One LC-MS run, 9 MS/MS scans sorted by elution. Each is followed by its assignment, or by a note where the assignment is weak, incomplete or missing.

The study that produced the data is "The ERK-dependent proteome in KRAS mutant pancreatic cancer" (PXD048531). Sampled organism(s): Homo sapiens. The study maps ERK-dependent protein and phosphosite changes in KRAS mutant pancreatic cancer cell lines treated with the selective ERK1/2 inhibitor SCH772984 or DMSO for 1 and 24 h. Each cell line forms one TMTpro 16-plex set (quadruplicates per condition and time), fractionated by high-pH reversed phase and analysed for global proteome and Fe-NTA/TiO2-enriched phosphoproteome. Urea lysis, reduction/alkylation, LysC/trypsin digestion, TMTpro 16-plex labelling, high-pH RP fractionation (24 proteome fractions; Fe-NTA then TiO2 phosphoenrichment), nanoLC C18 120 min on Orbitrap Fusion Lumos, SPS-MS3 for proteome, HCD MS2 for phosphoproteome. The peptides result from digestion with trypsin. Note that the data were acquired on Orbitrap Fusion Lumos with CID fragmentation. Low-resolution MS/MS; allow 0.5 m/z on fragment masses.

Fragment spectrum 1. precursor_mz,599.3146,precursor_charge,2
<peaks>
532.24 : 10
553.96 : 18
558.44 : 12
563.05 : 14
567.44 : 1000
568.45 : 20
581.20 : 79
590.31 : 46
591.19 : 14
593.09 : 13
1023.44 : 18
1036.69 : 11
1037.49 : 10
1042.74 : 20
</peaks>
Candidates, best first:
  (tmtpro)-NLSGM(ox)AER - good, 90%
Calculated mass: 1196.6144 Da; Share of listed intensity explained: 4%
Peak labels:
<peaks>
532.24 : 10 none
553.96 : 18 none
558.44 : 12 none
563.05 : 14 none
567.44 : 1000 none
568.45 : 20 none
581.20 : 79 none
590.31 : 46 p-H2O++
591.19 : 14 none
593.09 : 13 none
1023.44 : 18 none
1036.69 : 11 none
1037.49 : 10 none
1042.74 : 20 none
</peaks>

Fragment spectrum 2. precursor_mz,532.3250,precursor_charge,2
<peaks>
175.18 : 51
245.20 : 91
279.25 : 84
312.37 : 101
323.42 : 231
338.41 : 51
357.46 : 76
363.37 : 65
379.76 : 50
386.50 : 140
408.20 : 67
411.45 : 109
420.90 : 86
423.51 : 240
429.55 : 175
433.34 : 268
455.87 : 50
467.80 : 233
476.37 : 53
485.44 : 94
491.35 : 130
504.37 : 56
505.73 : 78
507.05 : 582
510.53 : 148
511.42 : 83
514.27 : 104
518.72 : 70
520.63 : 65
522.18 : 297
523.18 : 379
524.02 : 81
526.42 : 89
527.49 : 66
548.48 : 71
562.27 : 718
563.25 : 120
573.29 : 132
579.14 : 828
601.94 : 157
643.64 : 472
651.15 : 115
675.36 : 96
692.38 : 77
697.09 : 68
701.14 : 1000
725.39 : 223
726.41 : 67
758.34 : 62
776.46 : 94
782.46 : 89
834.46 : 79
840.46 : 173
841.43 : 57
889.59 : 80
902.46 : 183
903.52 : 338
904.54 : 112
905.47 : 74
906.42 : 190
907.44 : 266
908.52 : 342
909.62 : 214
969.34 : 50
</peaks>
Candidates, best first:
  (tmtpro)-GEAITLR - good, 90%
Calculated mass: 1062.6358 Da; Share of listed intensity explained: 17%
Peak labels:
<peaks>
175.18 : 51 y1
245.20 : 91 none
279.25 : 84 none
312.37 : 101 none
323.42 : 231 none
338.41 : 51 none
357.46 : 76 none
363.37 : 65 none
379.76 : 50 none
386.50 : 140 none
408.20 : 67 none
411.45 : 109 none
420.90 : 86 none
423.51 : 240 none
429.55 : 175 none
433.34 : 268 none
455.87 : 50 none
467.80 : 233 none
476.37 : 53 none
485.44 : 94 none
491.35 : 130 b2
504.37 : 56 none
505.73 : 78 none
507.05 : 582 none
510.53 : 148 none
511.42 : 83 none
514.27 : 104 none
518.72 : 70 none
520.63 : 65 none
522.18 : 297 none
523.18 : 379 p-H2O++
524.02 : 81 none
526.42 : 89 none
527.49 : 66 none
548.48 : 71 none
562.27 : 718 b3
563.25 : 120 b3 isotope
573.29 : 132 y5
579.14 : 828 none
601.94 : 157 none
643.64 : 472 none
651.15 : 115 none
675.36 : 96 b4
692.38 : 77 none
697.09 : 68 none
701.14 : 1000 none
725.39 : 223 none
726.41 : 67 none
758.34 : 62 b5-H2O
776.46 : 94 b5
782.46 : 89 none
834.46 : 79 none
840.46 : 173 none
841.43 : 57 none
889.59 : 80 b6
902.46 : 183 none
903.52 : 338 none
904.54 : 112 none
905.47 : 74 none
906.42 : 190 none
907.44 : 266 none
908.52 : 342 none
909.62 : 214 none
969.34 : 50 none
</peaks>

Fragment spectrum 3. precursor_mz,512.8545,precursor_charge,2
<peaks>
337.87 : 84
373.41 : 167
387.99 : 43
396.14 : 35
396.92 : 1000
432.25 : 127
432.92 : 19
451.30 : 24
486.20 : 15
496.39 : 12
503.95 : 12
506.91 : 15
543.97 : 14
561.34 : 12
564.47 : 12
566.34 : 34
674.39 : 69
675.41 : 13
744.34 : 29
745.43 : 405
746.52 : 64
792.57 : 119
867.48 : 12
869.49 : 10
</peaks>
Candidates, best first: no confident match

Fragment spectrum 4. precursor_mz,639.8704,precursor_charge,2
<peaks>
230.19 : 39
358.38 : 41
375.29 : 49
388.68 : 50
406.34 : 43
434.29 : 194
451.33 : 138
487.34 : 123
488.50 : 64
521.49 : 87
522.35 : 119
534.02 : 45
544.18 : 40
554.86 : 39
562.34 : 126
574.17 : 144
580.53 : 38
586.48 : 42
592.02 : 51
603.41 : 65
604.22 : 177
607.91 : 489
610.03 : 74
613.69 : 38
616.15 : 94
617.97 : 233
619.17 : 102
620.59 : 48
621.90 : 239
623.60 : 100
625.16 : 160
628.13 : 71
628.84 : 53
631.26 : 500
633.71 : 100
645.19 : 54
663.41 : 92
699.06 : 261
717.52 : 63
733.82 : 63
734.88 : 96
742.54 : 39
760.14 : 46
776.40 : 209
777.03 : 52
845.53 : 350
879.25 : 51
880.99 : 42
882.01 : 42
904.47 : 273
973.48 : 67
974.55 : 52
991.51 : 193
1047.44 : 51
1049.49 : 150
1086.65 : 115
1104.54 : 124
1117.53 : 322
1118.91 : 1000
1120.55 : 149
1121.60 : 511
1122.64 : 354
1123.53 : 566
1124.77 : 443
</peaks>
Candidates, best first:
  (tmtpro)-EQTLQSLR - firm, 99%
Calculated mass: 1277.7264 Da; Share of listed intensity explained: 25%
Peak labels:
<peaks>
230.19 : 39 none
358.38 : 41 none
375.29 : 49 y3
388.68 : 50 none
406.34 : 43 a1
434.29 : 194 b1
451.33 : 138 none
487.34 : 123 none
488.50 : 64 none
521.49 : 87 none
522.35 : 119 none
534.02 : 45 none
544.18 : 40 b2-H2O
554.86 : 39 none
562.34 : 126 b2
574.17 : 144 none
580.53 : 38 none
586.48 : 42 none
592.02 : 51 none
603.41 : 65 none
604.22 : 177 none
607.91 : 489 none
610.03 : 74 none
613.69 : 38 none
616.15 : 94 none
617.97 : 233 none
619.17 : 102 none
620.59 : 48 none
621.90 : 239 none
623.60 : 100 none
625.16 : 160 none
628.13 : 71 none
628.84 : 53 none
631.26 : 500 p-H2O++
633.71 : 100 none
645.19 : 54 none
663.41 : 92 b3
699.06 : 261 none
717.52 : 63 y6
733.82 : 63 none
734.88 : 96 none
742.54 : 39 none
760.14 : 46 none
776.40 : 209 b4
777.03 : 52 none
845.53 : 350 y7
879.25 : 51 none
880.99 : 42 none
882.01 : 42 none
904.47 : 273 b5
973.48 : 67 b6-H2O
974.55 : 52 none
991.51 : 193 b6
1047.44 : 51 none
1049.49 : 150 none
1086.65 : 115 b7-H2O
1104.54 : 124 b7
1117.53 : 322 none
1118.91 : 1000 none
1120.55 : 149 none
1121.60 : 511 none
1122.64 : 354 none
1123.53 : 566 none
1124.77 : 443 none
</peaks>

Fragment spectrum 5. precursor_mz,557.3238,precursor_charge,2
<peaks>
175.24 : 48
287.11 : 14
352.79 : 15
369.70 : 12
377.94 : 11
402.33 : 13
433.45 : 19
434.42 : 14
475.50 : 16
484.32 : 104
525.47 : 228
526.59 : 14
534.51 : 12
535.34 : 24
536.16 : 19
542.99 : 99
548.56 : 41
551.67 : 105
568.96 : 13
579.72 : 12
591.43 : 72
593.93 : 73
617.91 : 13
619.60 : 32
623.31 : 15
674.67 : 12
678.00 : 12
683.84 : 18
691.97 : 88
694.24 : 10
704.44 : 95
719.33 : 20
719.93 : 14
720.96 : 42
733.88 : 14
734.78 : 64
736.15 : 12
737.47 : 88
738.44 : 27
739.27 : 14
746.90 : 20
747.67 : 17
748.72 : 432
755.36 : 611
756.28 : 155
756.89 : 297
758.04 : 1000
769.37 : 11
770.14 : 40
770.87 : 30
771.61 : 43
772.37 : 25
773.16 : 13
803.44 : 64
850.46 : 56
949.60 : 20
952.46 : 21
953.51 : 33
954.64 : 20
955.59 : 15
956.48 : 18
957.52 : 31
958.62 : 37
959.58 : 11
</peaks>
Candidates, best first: no peptide assigned

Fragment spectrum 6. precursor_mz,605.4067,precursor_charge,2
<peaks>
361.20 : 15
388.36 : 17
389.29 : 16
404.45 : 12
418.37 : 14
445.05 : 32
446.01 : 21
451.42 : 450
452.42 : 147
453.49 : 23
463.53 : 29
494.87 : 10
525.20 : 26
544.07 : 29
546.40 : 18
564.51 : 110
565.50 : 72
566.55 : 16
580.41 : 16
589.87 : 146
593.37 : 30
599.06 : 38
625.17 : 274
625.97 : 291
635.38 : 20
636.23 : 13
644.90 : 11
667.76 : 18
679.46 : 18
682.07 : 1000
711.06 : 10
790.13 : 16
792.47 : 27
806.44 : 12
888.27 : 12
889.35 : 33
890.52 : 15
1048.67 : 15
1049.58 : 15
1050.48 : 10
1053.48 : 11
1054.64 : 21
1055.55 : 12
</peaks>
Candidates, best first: none found

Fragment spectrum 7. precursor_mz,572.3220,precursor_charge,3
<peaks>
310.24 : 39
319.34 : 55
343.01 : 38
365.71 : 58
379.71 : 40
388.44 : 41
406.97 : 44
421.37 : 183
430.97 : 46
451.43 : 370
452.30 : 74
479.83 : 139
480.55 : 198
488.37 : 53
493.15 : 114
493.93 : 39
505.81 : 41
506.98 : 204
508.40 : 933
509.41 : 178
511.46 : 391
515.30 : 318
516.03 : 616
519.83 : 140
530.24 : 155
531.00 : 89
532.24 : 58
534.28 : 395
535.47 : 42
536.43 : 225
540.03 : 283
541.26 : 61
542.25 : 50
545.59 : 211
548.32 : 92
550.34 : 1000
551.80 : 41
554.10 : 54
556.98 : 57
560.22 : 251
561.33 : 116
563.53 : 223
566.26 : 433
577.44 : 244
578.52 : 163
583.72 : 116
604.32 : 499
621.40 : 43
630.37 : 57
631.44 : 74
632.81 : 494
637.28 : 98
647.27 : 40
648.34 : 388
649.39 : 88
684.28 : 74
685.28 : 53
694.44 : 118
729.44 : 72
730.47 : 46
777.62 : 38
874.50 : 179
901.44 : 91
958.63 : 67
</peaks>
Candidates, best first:
  (tmtpro)-ETLPEFGEGK(tmtpro) - firm, 99%
Calculated mass: 1713.9434 Da; Share of listed intensity explained: 46%
Peak labels:
<peaks>
310.24 : 39 none
319.34 : 55 none
343.01 : 38 none
365.71 : 58 none
379.71 : 40 none
388.44 : 41 none
406.97 : 44 none
421.37 : 183 y5++
430.97 : 46 none
451.43 : 370 y1
452.30 : 74 y1 isotope
479.83 : 139 none
480.55 : 198 none
488.37 : 53 none
493.15 : 114 none
493.93 : 39 none
505.81 : 41 none
506.98 : 204 none
508.40 : 933 y2
509.41 : 178 y2 isotope
511.46 : 391 b6++
515.30 : 318 none
516.03 : 616 none
519.83 : 140 none
530.24 : 155 none
531.00 : 89 none
532.24 : 58 none
534.28 : 395 y7++
535.47 : 42 none
536.43 : 225 none
540.03 : 283 b7++
541.26 : 61 none
542.25 : 50 none
545.59 : 211 none
548.32 : 92 none
550.34 : 1000 none
551.80 : 41 none
554.10 : 54 none
556.98 : 57 none
560.22 : 251 none
561.33 : 116 none
563.53 : 223 none
566.26 : 433 p-H2O+++
577.44 : 244 none
578.52 : 163 none
583.72 : 116 none
604.32 : 499 b8++
621.40 : 43 none
630.37 : 57 b3-H2O
631.44 : 74 none
632.81 : 494 b9++
637.28 : 98 y3
647.27 : 40 none
648.34 : 388 b3
649.39 : 88 b3 isotope
684.28 : 74 none
685.28 : 53 none
694.44 : 118 y4
729.44 : 72 none
730.47 : 46 none
777.62 : 38 none
874.50 : 179 b5
901.44 : 91 none
958.63 : 67 none
</peaks>

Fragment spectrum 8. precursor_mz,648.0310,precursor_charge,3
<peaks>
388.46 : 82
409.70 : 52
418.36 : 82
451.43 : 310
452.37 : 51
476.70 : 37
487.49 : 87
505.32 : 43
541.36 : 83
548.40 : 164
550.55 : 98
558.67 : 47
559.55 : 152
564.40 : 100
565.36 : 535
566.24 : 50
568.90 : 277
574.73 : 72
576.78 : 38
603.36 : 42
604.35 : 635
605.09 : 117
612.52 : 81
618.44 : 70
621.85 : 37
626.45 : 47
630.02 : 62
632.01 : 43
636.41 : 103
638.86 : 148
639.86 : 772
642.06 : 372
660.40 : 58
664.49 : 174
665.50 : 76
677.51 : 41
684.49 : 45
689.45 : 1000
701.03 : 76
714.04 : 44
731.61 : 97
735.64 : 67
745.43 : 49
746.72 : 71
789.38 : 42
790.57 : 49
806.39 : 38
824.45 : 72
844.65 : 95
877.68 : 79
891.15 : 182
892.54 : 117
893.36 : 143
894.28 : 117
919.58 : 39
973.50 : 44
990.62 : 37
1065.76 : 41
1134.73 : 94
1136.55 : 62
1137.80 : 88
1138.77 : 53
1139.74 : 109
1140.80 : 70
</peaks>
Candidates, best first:
  (tmtpro)-EEPEALYAAVNK(tmtpro) - firm, 99%
Calculated mass: 1941.0704 Da; Share of listed intensity explained: 58%
Peak labels:
<peaks>
388.46 : 82 none
409.70 : 52 none
418.36 : 82 none
451.43 : 310 y1
452.37 : 51 y1 isotope
476.70 : 37 none
487.49 : 87 b6++
505.32 : 43 none
541.36 : 83 none
548.40 : 164 y2-NH3
550.55 : 98 none
558.67 : 47 none
559.55 : 152 none
564.40 : 100 none
565.36 : 535 y2
566.24 : 50 y2 isotope
568.90 : 277 b7++
574.73 : 72 none
576.78 : 38 none
603.36 : 42 none
604.35 : 635 b8++
605.09 : 117 none
612.52 : 81 none
618.44 : 70 none
621.85 : 37 none
626.45 : 47 none
630.02 : 62 none
632.01 : 43 none
636.41 : 103 none
638.86 : 148 none
639.86 : 772 b9++
642.06 : 372 y9++
660.40 : 58 b3
664.49 : 174 y3
665.50 : 76 y3 isotope
677.51 : 41 none
684.49 : 45 none
689.45 : 1000 b10++
701.03 : 76 none
714.04 : 44 none
731.61 : 97 none
735.64 : 67 y4
745.43 : 49 none
746.72 : 71 none
789.38 : 42 b4
790.57 : 49 none
806.39 : 38 none
824.45 : 72 none
844.65 : 95 none
877.68 : 79 none
891.15 : 182 none
892.54 : 117 none
893.36 : 143 none
894.28 : 117 none
919.58 : 39 none
973.50 : 44 b6
990.62 : 37 none
1065.76 : 41 none
1134.73 : 94 none
1136.55 : 62 b7
1137.80 : 88 none
1138.77 : 53 none
1139.74 : 109 none
1140.80 : 70 none
</peaks>

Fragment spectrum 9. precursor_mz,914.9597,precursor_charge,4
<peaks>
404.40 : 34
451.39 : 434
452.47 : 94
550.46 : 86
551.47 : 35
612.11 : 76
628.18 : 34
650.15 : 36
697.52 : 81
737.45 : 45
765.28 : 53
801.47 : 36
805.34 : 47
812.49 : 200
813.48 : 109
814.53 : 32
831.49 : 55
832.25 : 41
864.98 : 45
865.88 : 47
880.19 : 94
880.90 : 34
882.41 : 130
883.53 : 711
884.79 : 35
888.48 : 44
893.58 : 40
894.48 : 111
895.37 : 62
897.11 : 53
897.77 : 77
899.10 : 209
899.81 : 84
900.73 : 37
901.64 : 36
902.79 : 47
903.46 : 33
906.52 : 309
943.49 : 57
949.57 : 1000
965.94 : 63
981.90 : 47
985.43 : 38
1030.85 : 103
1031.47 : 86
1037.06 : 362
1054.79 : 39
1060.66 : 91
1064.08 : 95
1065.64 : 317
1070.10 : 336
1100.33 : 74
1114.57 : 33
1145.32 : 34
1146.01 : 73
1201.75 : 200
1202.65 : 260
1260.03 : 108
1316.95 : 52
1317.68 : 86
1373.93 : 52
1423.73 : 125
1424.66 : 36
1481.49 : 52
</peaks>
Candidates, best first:
  (tmtpro)-GADINYANVDGLTALHQAC(cam)IDDNVDM(ox)VK(tmtpro) - good, 90%
Calculated mass: 3655.8107 Da; Share of listed intensity explained: 32%
Peak labels:
<peaks>
404.40 : 34 none
451.39 : 434 y1
452.47 : 94 y1 isotope
550.46 : 86 y2
551.47 : 35 y2 isotope
612.11 : 76 none
628.18 : 34 none
650.15 : 36 none
697.52 : 81 y3
737.45 : 45 none
765.28 : 53 none
801.47 : 36 none
805.34 : 47 none
812.49 : 200 y4
813.48 : 109 y4 isotope
814.53 : 32 none
831.49 : 55 b14-H2O++
832.25 : 41 none
864.98 : 45 none
865.88 : 47 none
880.19 : 94 none
880.90 : 34 none
882.41 : 130 none
883.53 : 711 y21+++
884.79 : 35 none
888.48 : 44 none
893.58 : 40 y5-H2O
894.48 : 111 y5-NH3
895.37 : 62 y5-NH3 isotope
897.11 : 53 b15++
897.77 : 77 none
899.10 : 209 none
899.81 : 84 none
900.73 : 37 none
901.64 : 36 none
902.79 : 47 none
903.46 : 33 none
906.52 : 309 none
943.49 : 57 none
949.57 : 1000 none
965.94 : 63 none
981.90 : 47 none
985.43 : 38 none
1030.85 : 103 none
1031.47 : 86 none
1037.06 : 362 none
1054.79 : 39 none
1060.66 : 91 none
1064.08 : 95 none
1065.64 : 317 none
1070.10 : 336 none
1100.33 : 74 none
1114.57 : 33 none
1145.32 : 34 b19++
1146.01 : 73 none
1201.75 : 200 b20++
1202.65 : 260 none
1260.03 : 108 none
1316.95 : 52 b22++
1317.68 : 86 none
1373.93 : 52 b23++
1423.73 : 125 none
1424.66 : 36 none
1481.49 : 52 none
</peaks>